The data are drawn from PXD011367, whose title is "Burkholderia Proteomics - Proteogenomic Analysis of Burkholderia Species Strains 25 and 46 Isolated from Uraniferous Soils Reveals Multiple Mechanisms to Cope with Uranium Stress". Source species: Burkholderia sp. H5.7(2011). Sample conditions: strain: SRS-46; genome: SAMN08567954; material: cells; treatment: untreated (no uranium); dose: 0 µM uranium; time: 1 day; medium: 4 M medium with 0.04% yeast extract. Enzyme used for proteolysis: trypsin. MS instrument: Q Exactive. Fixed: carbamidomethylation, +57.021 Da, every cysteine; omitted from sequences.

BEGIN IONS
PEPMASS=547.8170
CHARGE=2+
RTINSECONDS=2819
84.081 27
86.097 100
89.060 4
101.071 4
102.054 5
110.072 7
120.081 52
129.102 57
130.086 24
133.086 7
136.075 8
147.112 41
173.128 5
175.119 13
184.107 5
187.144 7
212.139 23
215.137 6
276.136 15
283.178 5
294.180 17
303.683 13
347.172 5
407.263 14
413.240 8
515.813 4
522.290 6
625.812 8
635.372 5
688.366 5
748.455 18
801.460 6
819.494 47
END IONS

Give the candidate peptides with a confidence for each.
M[+15.9949]KALLDLFK - 99%

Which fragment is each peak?
86.097: immonium L/I
129.102: y1-H2O
120.081: immonium F
819.494: y7
147.112: y1
84.081: immonium K-NH3
130.086: y1-NH3
212.139: b2-CH4SO
748.455: y6
294.180: y2
276.136: b2
407.263: y3
413.240: ALLD internal
522.290: y4
347.172: b3
635.372: y5
688.366: b6
283.178: b3-CH4SO
515.813: parent-CH4SO^2

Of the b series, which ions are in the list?
b2, b3 and b6.

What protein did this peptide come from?
DNA-directed RNA polymerase subunit beta' (rpoC, A0A2S8I1R0, Burkholderia cepacia), residues 1 to 9 (shared; other genes: 1).

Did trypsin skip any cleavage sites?
Missed cleavage count: 1; located after K2.

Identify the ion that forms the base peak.
m/z 86.097 is identified as immonium L/I, representing the immonium ion of leucine or isoleucine.